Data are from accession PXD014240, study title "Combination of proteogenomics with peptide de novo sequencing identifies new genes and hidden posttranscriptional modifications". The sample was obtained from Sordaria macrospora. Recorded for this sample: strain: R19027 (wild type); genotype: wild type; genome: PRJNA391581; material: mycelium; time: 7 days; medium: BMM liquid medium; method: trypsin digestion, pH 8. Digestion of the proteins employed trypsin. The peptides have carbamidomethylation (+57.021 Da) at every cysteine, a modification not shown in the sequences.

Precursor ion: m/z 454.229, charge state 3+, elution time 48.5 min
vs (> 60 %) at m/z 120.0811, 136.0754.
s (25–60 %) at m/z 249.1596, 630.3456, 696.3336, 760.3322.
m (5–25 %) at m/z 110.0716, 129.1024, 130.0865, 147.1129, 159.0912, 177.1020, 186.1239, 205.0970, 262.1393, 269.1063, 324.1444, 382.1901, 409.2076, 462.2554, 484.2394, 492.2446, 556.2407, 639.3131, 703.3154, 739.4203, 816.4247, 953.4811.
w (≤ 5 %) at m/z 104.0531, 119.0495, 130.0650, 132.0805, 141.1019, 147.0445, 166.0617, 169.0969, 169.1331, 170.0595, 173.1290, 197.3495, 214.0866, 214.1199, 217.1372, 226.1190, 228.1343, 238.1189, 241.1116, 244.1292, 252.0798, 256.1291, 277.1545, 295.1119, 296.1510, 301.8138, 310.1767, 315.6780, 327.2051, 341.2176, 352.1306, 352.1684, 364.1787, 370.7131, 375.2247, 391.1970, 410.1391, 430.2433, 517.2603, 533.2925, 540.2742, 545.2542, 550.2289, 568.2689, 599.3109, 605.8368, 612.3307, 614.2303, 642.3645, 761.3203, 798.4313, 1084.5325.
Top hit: YLMHWPASLDK
Posterior probability: 0.99
Not ruled out: none
Formula: C64H93N15O16S
Organism: Sordaria macrospora
Measured neutral mass: 1359.665 Da
Cleavage: one end was not made by the enzyme
Interpreted peaks:
104.0531: imm. M
110.0716: imm. H
129.1024: y_1-H2O
130.0865: y_1-NH3
136.0754: imm. Y
141.1019: int(PA-CO)
147.1129: y_1
159.0912: imm. W
169.0969: int(PA)
238.1189: int(PAS-H2O)
241.1116: int(MH-CO)
244.1292: y_2-H2O
249.1596: a_2
256.1291: int(PAS)
262.1393: y_2
269.1063: int(MH)
277.1545: b_2
296.1510: int(HW-CO)
315.6780: y_6^2
324.1444: int(HW)
375.2247: y_3
382.1901: int(LMH)
462.2554: y_4
484.2394: int(PASLD)
517.2603: a_4
533.2925: y_5
545.2542: b_4
568.2689: int(LMHW)
599.3109: y_10^2
612.3307: y_6-H2O
630.3456: y_6
816.4247: y_7
953.4811: y_8
1084.5325: y_9